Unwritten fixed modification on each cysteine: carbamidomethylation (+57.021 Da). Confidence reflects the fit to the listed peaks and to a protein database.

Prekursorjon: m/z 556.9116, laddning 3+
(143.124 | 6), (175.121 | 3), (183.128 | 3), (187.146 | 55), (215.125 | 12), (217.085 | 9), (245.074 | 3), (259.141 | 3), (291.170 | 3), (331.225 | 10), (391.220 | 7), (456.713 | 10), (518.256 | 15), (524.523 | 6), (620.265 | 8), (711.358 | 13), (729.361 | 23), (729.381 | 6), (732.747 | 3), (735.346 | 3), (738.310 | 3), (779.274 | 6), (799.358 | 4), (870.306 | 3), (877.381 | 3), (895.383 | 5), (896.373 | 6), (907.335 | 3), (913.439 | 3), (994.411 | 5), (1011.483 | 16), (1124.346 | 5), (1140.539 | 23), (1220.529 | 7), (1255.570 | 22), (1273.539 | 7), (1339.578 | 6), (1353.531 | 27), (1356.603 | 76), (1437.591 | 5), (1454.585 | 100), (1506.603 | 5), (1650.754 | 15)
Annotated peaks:
y1 175.121
a2 187.146
DE internal 245.074
y4(2+) 259.141
y2 331.225
y8-H3PO4(2+) 456.713
y6-H2O 711.358
y6 729.361
y13-H3PO4(2+) 735.346
y7 896.373
y9-H3PO4 1011.483
y10-H3PO4 1140.539
y10-H2O 1220.529
y11-H3PO4 1255.570
y11 1353.531
y12-H3PO4 1356.603
y12-NH3 1437.591
y12 1454.585
Sequence: TLTDEVNS[+79.9663]PDADRR - 98%
Modified residues: phosphorylation on S8
Intensity explained: 73%
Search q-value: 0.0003
Measured neutral mass: 1667.713 Da
Residues whose order the peaks leave open: T1-L2, D4-N7, P9-D10, A11-D12

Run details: Source species: Rattus rattus. Sample conditions: material: liver. Enzyme used for proteolysis: trypsin. The spectra were recorded on TripleTOF 5600.